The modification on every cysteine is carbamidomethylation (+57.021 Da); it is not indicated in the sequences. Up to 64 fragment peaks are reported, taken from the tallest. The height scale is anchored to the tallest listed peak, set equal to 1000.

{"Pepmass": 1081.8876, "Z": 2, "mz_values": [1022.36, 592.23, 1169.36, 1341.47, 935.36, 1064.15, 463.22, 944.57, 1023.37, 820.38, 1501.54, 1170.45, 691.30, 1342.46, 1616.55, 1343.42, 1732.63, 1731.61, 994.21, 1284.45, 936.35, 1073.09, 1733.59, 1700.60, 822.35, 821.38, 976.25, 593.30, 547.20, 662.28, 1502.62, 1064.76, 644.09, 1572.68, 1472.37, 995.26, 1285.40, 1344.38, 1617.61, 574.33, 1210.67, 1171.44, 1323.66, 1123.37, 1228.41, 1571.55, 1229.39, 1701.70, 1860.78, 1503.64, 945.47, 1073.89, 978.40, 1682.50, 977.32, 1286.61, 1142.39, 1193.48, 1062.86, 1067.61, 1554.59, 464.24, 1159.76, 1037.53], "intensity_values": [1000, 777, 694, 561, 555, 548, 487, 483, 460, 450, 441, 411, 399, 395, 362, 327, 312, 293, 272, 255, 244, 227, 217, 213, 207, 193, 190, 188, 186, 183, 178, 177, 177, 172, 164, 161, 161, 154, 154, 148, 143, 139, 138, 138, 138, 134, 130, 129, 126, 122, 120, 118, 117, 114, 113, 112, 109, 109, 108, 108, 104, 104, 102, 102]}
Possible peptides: {"CDGVDDCGDFSDEVECAGR": "firm"}
Formula: C82H123N25O38S3
Matched intensity: 77%
Bond coverage: 13 of 18
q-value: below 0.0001
Residues whose order the peaks leave open: C1-D2, G3-V4, C16-R19
Ion assignments: 463.22 -> y4; 464.24 -> y4 isotope; 547.20 -> b5; 592.23 -> y5; 593.30 -> y5 isotope; 644.09 -> b6-H2O; 662.28 -> b6; 691.30 -> y6; 820.38 -> y7; 821.38 -> y7 isotope; 822.35 -> b7; 935.36 -> y8; 936.35 -> y8 isotope; 944.57 -> y17(2+); 976.25 -> b9-H2O; 977.32 -> b9-H2O isotope; 994.21 -> b9; 995.26 -> b9 isotope; 1022.36 -> y9; 1023.37 -> y9 isotope; 1073.09 -> prec-H2O(2+); 1123.37 -> b10-H2O; 1169.36 -> y10; 1170.45 -> y10 isotope; 1228.41 -> b11; 1229.39 -> b11 isotope; 1284.45 -> y11; 1285.40 -> y11 isotope; 1341.47 -> y12; 1342.46 -> y12 isotope; 1472.37 -> b13; 1501.54 -> y13; 1502.62 -> y13 isotope; 1571.55 -> b14; 1616.55 -> y14; 1617.61 -> y14 isotope; 1682.50 -> b15-H2O; 1700.60 -> b15; 1701.70 -> b15 isotope; 1731.61 -> y15; 1732.63 -> y15 isotope

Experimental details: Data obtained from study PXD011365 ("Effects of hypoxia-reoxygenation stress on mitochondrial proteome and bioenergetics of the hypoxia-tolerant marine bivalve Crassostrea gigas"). This one is from Magallana gigas. Sample conditions: material: gill mitochondria; extract: phosphoprotein-enriched mitochondrial proteins. The protease here was trypsin. Fragments were measured at unit resolution, so match them within 0.5 m/z.